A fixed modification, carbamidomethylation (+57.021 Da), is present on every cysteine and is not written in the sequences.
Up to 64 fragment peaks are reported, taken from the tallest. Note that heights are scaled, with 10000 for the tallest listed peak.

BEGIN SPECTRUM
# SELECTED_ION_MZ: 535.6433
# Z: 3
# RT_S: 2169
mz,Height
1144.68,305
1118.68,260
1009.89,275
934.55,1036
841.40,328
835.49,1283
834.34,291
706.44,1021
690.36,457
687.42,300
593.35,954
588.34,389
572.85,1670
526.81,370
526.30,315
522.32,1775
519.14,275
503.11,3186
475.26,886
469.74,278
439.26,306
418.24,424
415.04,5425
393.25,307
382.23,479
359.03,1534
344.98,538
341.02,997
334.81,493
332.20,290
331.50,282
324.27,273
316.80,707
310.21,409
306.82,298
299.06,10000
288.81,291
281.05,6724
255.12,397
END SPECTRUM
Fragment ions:
* 332.20 = b3+
* 418.24 = y7++
* 522.32 = y4+
* 572.85 = y10++
* 593.35 = y5+
* 706.44 = y6+
* 934.55 = y8+
* 1144.68 = y10+
Top hit: FALEPLVELAPHLR [0.99]
Mods: none
Backbone bonds with an ion: 7 of 13
Taxon: Myxococcus xanthus

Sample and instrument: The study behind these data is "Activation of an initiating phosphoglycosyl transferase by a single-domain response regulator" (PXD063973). Source organism: Myxococcus xanthus DK 1622. Experimental condition: strain: DK1622 background; material: cells. Cleavage enzyme: trypsin. Mass spectrometer Orbitrap Exploris 480, fragmentation HCD.